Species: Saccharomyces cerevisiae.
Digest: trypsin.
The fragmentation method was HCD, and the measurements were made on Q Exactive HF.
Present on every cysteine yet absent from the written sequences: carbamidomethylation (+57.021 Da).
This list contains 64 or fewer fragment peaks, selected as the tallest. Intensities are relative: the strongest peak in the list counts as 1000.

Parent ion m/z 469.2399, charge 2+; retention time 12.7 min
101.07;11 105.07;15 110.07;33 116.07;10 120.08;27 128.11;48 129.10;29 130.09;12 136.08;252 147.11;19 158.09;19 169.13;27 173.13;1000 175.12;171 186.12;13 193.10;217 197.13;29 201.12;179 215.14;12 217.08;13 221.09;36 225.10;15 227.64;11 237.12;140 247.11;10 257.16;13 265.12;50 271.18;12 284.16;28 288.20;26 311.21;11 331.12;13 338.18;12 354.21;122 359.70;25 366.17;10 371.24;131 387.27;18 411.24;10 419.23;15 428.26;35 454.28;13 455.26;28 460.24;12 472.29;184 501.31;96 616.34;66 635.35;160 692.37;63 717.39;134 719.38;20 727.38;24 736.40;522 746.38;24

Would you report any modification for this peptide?
Nope.

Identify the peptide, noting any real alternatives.
GYTDNVIR
Assignment confidence: almost certain, 99%
Other contenders: none

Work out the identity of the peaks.
136.08: immonium Y | 158.09: y1-NH3+ | 175.12: y1+ | 193.10: a2+ | 221.09: b2+ | 271.18: y2-NH3+ | 288.20: y2+ | 331.12: internal TDN | 387.27: y3+ | 460.24: precursor-H2O++ | 501.31: y4+ | 616.34: y5+ | 717.39: y6+

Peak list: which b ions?
b2.